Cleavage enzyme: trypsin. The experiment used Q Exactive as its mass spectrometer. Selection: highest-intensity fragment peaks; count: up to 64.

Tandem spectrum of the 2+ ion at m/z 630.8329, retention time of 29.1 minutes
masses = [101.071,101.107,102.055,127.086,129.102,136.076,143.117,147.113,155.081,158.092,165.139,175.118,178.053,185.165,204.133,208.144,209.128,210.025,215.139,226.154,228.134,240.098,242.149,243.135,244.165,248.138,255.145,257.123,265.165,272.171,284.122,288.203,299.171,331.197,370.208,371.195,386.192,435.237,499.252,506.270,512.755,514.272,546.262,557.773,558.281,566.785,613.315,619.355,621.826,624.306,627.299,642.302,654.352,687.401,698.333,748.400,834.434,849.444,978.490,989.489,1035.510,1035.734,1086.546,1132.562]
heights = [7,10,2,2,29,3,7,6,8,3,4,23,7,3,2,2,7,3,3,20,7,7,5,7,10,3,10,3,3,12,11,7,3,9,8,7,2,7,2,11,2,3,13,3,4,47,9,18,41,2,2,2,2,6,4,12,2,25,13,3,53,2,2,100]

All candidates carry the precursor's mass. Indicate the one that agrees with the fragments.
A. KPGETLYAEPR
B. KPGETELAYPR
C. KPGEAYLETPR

Choose B, KPGETELAYPR. Compare the matched b and y ions: 11 for A, 15 for B and 10 for C.

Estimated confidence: near certain, 99%
Peak annotations:
m/z 175.118: y1
m/z 272.171: y2
m/z 435.237: y3
m/z 506.270: y4
m/z 619.355: y5
m/z 748.400: y6
m/z 849.444: y7
m/z 978.490: y8
m/z 1035.510: y9
m/z 1132.562: y10
m/z 566.785: y10++
m/z 226.154: b2
m/z 642.302: b6
m/z 989.489: b9
m/z 1086.546: b10
m/z 158.092: y1-NH3
m/z 255.145: y2-NH3
m/z 557.773: y10-H2O++
m/z 208.144: b2-H2O
m/z 209.128: b2-NH3
m/z 265.165: b3-H2O
m/z 101.107: a1
m/z 621.826: prec-H2O++
m/z 127.086: internal PG-CO
m/z 155.081: internal PG
m/z 215.139: internal EL-CO
m/z 243.135: internal EL
m/z 284.122: internal PGE
m/z 627.299: internal PGETEL
m/z 102.055: immonium E
m/z 136.076: immonium Y